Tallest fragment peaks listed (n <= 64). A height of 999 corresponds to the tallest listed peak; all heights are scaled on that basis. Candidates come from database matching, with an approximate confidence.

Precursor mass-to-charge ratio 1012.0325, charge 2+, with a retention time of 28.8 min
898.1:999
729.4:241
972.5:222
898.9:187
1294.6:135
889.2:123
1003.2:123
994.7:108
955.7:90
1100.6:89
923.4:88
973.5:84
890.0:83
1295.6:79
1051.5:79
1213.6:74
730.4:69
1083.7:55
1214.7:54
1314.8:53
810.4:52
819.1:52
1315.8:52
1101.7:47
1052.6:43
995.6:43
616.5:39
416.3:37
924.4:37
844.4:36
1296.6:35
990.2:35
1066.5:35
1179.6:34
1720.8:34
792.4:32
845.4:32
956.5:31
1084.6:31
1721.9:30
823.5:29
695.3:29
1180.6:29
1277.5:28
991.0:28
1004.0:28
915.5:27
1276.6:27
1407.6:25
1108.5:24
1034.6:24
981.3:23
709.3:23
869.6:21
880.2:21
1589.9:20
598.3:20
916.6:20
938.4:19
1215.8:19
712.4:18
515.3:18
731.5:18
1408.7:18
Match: IDGTH(cam)QTLQGADLTVIGAR
P(correct): 0.75
Fragment annotation:
y4: 416.3
y5: 515.3
y6-18: 598.3
y6: 616.5
b6: 709.3
y7-17: 712.4
y7: 729.4
y7+i: 730.4
b7-18: 792.4
b7: 810.4
y15^2: 819.1
y8: 844.4
y16^2: 869.6
y17-18^2 or b17^2: 889.2
y17^2: 898.1
y9: 915.5
y9+i: 916.6
b8: 923.4
b8+i: 924.4
y18^2: 955.7
y10: 972.5
y10+i: 973.5
prec-18^2: 1003.2
b9-17: 1034.6
b9: 1051.5
b9+i: 1052.6
y11: 1100.6
y11+i: 1101.7
b10: 1108.5
b11: 1179.6
b11+i: 1180.6
y12: 1213.6
y12+i: 1214.7
b12-18: 1276.6
b12-17: 1277.5
b12: 1294.6
b12+i: 1295.6
y13: 1314.8
y13+i: 1315.8
b13: 1407.6
b13+i: 1408.7
b15-18: 1589.9

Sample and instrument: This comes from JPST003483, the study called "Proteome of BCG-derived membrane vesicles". Origin (species): Mycobacterium tuberculosis variant bovis BCG. The sample: strain: BCG; material: membrane vesicles; extract: SDS-PAGE in-gel tryptic digest. Enzyme: trypsin. Instrument used: LTQ Orbitrap Velos Pro. MS2 resolution: low (0.5 m/z tolerance).